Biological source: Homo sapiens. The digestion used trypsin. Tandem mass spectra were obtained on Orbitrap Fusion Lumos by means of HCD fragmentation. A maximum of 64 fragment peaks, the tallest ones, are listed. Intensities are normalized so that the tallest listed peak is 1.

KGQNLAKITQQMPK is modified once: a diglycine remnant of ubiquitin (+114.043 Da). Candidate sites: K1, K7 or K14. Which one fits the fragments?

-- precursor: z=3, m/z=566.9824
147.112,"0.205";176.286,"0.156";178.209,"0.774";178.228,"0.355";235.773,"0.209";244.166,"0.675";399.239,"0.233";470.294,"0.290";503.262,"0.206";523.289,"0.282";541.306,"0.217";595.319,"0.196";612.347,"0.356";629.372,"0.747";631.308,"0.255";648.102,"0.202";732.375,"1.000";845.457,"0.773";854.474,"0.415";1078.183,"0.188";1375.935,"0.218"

The peptide is KGQNLAK(gg)ITQQMPK; the site is K7. A fit to b5 at 541.306 and b6 at 612.347 is obtained with K7 and not with K1. The signal assigned to y2 at 244.166, y6 at 732.375 and y7 at 845.457 is compatible with K7 and not with K14.

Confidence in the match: 99%
Assignments: y1 = 147.11, y2 = 244.17, y4 = 503.26, b5-H2O = 523.29, b5 = 541.31, b6-NH3 = 595.32, b6 = 612.35, y6 = 732.38, y7 = 845.46, b7 = 854.47